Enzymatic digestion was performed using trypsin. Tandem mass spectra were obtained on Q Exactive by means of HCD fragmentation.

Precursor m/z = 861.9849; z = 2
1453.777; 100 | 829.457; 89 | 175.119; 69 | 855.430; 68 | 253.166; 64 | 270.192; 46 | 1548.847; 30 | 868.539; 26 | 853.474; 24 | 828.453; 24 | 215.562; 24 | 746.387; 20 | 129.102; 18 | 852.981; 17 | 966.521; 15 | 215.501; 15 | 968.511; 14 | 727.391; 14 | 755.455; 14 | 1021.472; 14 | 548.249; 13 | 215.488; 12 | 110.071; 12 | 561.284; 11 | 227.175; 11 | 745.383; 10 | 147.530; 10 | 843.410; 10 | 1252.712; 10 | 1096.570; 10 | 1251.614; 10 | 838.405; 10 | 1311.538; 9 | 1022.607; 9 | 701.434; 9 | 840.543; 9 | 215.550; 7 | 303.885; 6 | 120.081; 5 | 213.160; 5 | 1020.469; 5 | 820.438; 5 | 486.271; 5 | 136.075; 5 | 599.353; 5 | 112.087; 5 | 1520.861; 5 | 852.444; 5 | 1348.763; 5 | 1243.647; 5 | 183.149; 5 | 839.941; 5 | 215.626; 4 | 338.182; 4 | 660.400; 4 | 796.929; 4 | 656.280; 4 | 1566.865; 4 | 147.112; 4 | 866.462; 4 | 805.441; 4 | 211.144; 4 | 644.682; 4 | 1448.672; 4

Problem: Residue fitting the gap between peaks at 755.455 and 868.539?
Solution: The match is leucine or isoleucine (L/I): gap 113.084, residue mass 113.084.

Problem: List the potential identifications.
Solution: LRPLFQLPGPSAAAER (firm, 99%)

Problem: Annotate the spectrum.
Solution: 112.09 [R-17 immonium] | 120.08 [F immonium] | 175.12 [y1] | 183.15 [int. PL-28] | 211.14 [int. PL] | 253.17 [b2-17] | 270.19 [b2] | 486.27 [int. PLFQ] | 599.35 [int. PLFQL] | 727.39 [y14^2] | 755.46 [b6] | 796.93 [y15-17^2] | 805.44 [y15^2] | 838.41 [y9-17] | 840.54 [a7] | 852.98 [prec-18^2] | 853.47 [prec-17^2] | 855.43 [y9] | 868.54 [b7] | 968.51 [y10] | 1022.61 [b9] | 1096.57 [y11] | 1243.65 [y12] | 1348.76 [b13] | 1453.78 [y14] | 1520.86 [a15] | 1548.85 [b15]

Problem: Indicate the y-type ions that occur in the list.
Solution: y1, y9, y10, y11, y12, y14 and y15.